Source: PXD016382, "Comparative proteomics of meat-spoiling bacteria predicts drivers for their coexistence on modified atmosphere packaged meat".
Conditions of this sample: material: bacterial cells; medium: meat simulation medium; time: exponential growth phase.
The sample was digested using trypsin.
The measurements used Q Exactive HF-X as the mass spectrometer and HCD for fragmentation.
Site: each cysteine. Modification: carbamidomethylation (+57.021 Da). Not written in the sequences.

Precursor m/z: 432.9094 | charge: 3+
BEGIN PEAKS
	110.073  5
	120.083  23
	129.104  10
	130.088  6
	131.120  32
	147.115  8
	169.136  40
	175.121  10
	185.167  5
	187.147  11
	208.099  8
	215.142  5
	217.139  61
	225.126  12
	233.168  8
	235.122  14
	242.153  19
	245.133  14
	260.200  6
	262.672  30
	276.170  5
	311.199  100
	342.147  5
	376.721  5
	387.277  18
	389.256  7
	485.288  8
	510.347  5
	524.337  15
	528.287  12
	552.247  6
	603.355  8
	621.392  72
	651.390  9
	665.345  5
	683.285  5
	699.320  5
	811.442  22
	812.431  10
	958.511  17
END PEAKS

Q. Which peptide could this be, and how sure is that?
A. LQPFGEDHLLK
Certainty: 0.99
Also possible: -

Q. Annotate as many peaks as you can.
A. y1 = 147.115 | y2 = 260.200 | y3++ = 187.147 | y4 = 510.347 | y7 = 811.442 | y8 = 958.511 | y9++ = 528.287 | b2 = 242.153 | y1-H2O = 129.104 | y1-NH3 = 130.088 | b2-NH3 = 225.126 | internal-PFGEDH = 683.285 | immonium H = 110.073 | immonium F = 120.083

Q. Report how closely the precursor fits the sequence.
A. Calc. m/z 432.9031, error +14.6 ppm.

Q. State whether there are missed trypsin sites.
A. None present.

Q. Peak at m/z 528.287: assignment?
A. Assignment for m/z 528.287: y9++, i.e. the last 9 residues (PFGEDHLLK), charge 2+.